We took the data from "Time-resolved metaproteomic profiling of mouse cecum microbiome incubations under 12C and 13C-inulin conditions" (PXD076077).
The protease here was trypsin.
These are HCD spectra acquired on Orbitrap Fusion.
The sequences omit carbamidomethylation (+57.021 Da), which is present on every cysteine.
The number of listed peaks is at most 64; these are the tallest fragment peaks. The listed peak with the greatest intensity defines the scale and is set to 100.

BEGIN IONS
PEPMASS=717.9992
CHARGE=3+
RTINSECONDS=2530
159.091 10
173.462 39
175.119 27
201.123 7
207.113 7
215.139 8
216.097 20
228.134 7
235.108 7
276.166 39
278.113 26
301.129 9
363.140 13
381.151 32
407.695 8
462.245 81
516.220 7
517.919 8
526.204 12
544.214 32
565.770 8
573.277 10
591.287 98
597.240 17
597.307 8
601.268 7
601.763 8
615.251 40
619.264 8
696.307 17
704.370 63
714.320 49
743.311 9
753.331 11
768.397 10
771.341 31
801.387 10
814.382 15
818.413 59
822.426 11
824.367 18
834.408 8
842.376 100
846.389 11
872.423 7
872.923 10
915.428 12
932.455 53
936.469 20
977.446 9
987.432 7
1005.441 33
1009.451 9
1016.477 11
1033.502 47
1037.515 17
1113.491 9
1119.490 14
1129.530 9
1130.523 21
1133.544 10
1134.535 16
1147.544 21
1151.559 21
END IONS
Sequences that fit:
1. ENHYAVGAYNTNNLEWTR - very high
Molecular formula: C94H134N28O31; Theoretical neutral mass: 2150.9770 Da; Error: -0.6 ppm; Explained intensity: 81%; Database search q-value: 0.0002; Observed mass: 2150.976 Da; Order taken from the database: E1-H3
Ion assignments: 159.09 = immonium W; 175.12 = y1; 207.11 = YA-CO internal; 216.10 = a2; 228.13 = NL internal; 235.11 = YA internal; 276.17 = y2; 278.11 = YN internal; 301.13 = HY internal; 363.14 = b3-H2O; 381.15 = b3; 462.25 = y3; 516.22 = a4; 526.20 = b4-H2O; 544.21 = b4; 565.77 = y9-NH3 2+; 573.28 = y4-H2O; 591.29 = y4; 597.24 = b5-H2O; 601.76 = b11-H2O 2+; 615.25 = b5; 696.31 = b6-H2O; 704.37 = y5; 714.32 = b6; 753.33 = b7-H2O; 771.34 = b7; 801.39 = y6-NH3; 814.38 = a8; 818.41 = y6; 824.37 = b8-H2O; 842.38 = b8; 915.43 = y7-NH3; 932.46 = y7; 977.45 = a9; 987.43 = b9-H2O; 1005.44 = b9; 1016.48 = y8-NH3; 1033.50 = y8; 1119.49 = b10; 1129.53 = y9-H2O; 1130.52 = y9-NH3; 1147.54 = y9